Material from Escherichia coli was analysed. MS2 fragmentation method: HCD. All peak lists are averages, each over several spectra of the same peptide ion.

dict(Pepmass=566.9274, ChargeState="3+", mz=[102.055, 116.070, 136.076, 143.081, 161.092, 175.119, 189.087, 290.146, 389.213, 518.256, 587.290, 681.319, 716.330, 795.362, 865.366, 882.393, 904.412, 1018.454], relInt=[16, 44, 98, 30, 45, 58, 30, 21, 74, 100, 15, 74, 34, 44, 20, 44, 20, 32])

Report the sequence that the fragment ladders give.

Precursor: m/z 566.9274; charge: 3+; neutral mass: 1697.760 Da.

Series: y; read from: C-terminus; start: water plus a proton (19.018):
y1 175.119: +156.101 = R
y2 290.146: +115.027 = D
y3 389.213: +99.067 = V
y4 518.256: +129.043 = E
y5 681.319: +163.063 = Y
y6 795.362: +114.043 = N
y7 882.393: +87.031 = S
The last y ion falls 816.37 short of MH+, which corresponds to a gap of unknown composition

Starting from a proton (1.007), the b series reads from the N-terminus:
b2 189.087: +188.080 = a gap that may be G + M, or S + T (this step gives no order)
b(n) 587.290: +398.203 = a gap of unknown composition
b(n) 716.330: +129.040 = E
b(n) 904.412: +188.082 = a gap that may be S + T (this step gives no order)
b(n) 1018.454: +114.042 = N

Joining the ladders at b 716.330 and y 882.393: 101.05 = T

These singly charged ions give only part of the sequence: [gap 188.080][gap 398.203]ETSNYEVDR.

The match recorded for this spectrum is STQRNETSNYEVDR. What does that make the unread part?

The gap of 188.080 is ST, calculated 188.080.
The gap of 398.203 is QRN, calculated 398.203.
The whole peptide comes to 1697.761 Da, against 1697.760 measured.

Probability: 99%
Ion assignments: imm. E = 102.055, imm. Y = 136.076, a2 = 161.092, y1 = 175.119, b2 = 189.087, y2 = 290.146, y3 = 389.213, y4 = 518.256, b5 = 587.290, y5 = 681.319, b6 = 716.330, y6 = 795.362, y7-NH3 = 865.366, y7 = 882.393, b8 = 904.412, b9 = 1018.454